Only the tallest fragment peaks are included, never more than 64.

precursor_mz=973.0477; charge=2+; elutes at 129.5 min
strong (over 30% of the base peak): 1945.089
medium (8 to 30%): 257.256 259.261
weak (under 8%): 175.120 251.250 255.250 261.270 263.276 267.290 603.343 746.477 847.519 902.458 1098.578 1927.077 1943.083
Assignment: [TMTpro]-LSLQTPVPSDIDISR - fairly high
Explained intensity: 65%
Backbone bonds with an ion: 5 of 14
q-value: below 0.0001
Precursor neutral mass: 1944.081 Da
Order not fixed by the main ion series: L1-Q4, P6-V7, P8-D10, I11-S14
Identified fragments: y1+ (175.12); y5+ (603.34); b4+ (746.48); b5+ (847.52); y8+ (902.46); y10+ (1098.58); prec+ (1945.09)

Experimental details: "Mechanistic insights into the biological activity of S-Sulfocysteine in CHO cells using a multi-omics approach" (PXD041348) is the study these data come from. The sample analysed here came from Cricetulus griseus. Sample conditions: run type: fraction series; strain: CHO-K1 GS; material: cells; extract: tryptic peptides, high pH reversed-phase fraction; fraction: fraction 3. Peptides were generated by digestion with trypsin. Instrument used: timsTOF Pro.